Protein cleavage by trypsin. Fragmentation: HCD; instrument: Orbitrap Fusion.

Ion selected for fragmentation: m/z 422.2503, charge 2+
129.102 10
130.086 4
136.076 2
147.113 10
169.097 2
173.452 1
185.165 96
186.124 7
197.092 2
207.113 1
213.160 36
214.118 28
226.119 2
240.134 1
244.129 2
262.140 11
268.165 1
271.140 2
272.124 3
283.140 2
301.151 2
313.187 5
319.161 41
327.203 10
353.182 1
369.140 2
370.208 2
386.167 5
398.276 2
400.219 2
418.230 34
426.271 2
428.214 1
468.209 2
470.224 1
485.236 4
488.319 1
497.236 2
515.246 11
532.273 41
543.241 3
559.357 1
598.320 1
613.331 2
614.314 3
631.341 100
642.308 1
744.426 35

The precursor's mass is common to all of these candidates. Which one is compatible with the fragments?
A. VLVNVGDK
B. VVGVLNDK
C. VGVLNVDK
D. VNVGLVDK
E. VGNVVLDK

Which one? A, VLVNVGDK.

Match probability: 99%
Annotated peaks: {"147.11": "y1 +K", "262.14": "y2 +D", "319.16": "y3 +G", "418.23": "y4 +V", "532.27": "y5 +N", "631.34": "y6 +V", "744.43": "y7 +L", "213.16": "b2 +VL", "426.27": "b4 +VN", "129.10": "y1-H2O", "130.09": "y1-NH3", "244.13": "y2-H2O", "301.15": "y3-H2O", "400.22": "y4-H2O", "515.25": "y5-NH3", "613.33": "y6-H2O", "614.31": "y6-NH3", "185.17": "a2", "398.28": "a4", "186.12": "internal-VN-CO", "214.12": "internal-VN", "271.14": "internal-NVG", "272.12": "internal-VGD", "313.19": "internal-VNV", "327.20": "internal-LVN", "370.21": "internal-VNVG", "386.17": "internal-NVGD"}